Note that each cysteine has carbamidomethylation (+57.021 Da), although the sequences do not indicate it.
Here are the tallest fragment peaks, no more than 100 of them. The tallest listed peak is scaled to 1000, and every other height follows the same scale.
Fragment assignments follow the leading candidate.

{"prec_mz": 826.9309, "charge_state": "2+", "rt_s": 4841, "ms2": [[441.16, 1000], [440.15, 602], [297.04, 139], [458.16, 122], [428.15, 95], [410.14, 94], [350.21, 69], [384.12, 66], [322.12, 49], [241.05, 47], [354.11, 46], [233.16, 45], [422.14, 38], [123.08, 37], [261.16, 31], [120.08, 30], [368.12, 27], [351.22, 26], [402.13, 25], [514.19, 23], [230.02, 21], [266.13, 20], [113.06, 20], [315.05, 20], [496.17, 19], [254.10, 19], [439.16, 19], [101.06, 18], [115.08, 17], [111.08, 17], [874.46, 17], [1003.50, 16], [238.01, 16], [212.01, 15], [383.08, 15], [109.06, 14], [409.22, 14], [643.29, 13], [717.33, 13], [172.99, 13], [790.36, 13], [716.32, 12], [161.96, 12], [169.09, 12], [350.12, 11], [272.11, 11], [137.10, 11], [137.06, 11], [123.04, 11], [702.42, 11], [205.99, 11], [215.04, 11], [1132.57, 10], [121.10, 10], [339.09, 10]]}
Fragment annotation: y6 (702.42); y7^2+ (409.22); y8 (874.46); y9 (1003.50); y10 (1132.57); b2 (261.16); a2 (233.16); immonium F (120.08)
Proposed peptide: FIFLEEGDIAEITR, 90%
Molecular formula: C76H117N17O24 | Error: +0.9 ppm | Bonds covered: 6 of 13 | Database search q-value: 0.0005 | Observed mass: 1651.847 Da

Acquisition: The digestion used trypsin. Note that the data were acquired on Q Exactive HF with HCD fragmentation.